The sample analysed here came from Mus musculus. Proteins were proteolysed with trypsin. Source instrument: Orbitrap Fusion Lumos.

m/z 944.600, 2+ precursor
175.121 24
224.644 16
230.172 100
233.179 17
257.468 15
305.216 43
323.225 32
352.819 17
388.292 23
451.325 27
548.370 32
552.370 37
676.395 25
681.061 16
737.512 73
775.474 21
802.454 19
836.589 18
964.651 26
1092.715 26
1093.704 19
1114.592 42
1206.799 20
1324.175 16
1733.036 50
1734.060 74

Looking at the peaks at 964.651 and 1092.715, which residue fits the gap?
Gap: 128.064 | Match: glutamine (Q) | Residue mass: 128.059

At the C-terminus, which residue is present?
Residue: lysine (K).

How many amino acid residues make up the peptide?
Length: 8 residues.

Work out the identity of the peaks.
* 451.325 = y1
* 552.370 = y2
* 737.512 = b1
* 836.589 = b2
* 964.651 = b3
* 1092.715 = b4
* 305.216 = cleaved tag

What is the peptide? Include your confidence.
1) (tmtpro)-K(tmtpro)VQQLMTK(tmtpro), 99%

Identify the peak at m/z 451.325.
m/z 451.325 is assigned as y1, that is, the last residue (K), charge 1+.

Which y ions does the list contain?
y1 and y2.

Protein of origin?
Eukaryotic translation initiation factor 4 gamma 3 (Eif4g3, Q80XI3), residues 1008 to 1015.